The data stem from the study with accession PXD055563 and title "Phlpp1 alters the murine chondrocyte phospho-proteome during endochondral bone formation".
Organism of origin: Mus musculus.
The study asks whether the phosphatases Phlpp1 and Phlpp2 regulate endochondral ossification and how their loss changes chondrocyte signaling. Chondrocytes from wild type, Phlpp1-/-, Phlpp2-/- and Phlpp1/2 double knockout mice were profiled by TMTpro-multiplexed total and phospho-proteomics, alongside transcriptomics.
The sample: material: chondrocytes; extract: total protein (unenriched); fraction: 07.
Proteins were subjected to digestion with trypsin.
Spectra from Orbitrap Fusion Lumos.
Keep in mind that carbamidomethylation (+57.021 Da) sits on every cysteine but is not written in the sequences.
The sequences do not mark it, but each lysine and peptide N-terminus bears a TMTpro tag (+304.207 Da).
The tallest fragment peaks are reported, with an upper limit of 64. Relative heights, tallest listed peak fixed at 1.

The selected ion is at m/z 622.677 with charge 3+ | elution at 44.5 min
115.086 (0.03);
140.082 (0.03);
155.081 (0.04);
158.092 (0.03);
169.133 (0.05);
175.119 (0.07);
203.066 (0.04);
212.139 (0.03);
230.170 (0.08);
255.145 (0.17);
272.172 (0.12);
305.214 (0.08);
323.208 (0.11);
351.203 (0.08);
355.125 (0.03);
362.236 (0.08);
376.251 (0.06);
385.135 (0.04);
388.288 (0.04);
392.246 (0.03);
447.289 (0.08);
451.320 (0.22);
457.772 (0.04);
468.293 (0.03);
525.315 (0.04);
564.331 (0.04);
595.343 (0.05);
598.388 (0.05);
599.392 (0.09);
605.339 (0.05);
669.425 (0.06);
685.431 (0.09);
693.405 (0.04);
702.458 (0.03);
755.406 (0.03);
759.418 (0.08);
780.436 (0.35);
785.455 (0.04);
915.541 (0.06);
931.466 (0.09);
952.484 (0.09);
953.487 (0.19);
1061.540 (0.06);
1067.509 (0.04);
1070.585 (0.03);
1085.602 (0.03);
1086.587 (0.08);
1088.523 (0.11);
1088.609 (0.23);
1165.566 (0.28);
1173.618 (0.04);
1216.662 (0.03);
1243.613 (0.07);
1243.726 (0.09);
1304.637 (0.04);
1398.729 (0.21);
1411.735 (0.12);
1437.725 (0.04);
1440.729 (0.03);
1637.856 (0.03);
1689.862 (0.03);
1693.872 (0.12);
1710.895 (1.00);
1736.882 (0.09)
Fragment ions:
m/z 175.119: y1
m/z 272.172: y2
m/z 468.293: y4
m/z 525.315: y5
m/z 693.405: y7
m/z 780.436: y8
m/z 952.484: y10
m/z 1067.509: y11
m/z 376.251: b1
m/z 447.289: b2
m/z 702.458: b4
m/z 457.772: b6++
m/z 1086.587: b8
m/z 1173.618: b9
m/z 1398.729: b12
m/z 158.092: y1-NH3
m/z 255.145: y2-NH3
m/z 605.339: y6-NH3
m/z 685.431: b4-NH3
m/z 351.203: internal-PGPV
m/z 385.135: internal-PDGD
m/z 305.214: whole tag
ID: AAVRPDGDSAPGPVPR (very strong)
Modifications: only the fixed ones
Molecular formula: C74[13C]7H133N23[15N]2O25
Share of listed intensity explained: 31%
Bonds covered: 11 of 15
Source protein: Ribosome biogenesis protein SLX9 homolog (Slx9, P58468)
Location: 14-29
Observed mass: 1865.009 Da
Residues the ladder does not order: V3-R4, G7-D8, A10-P11, P13-V14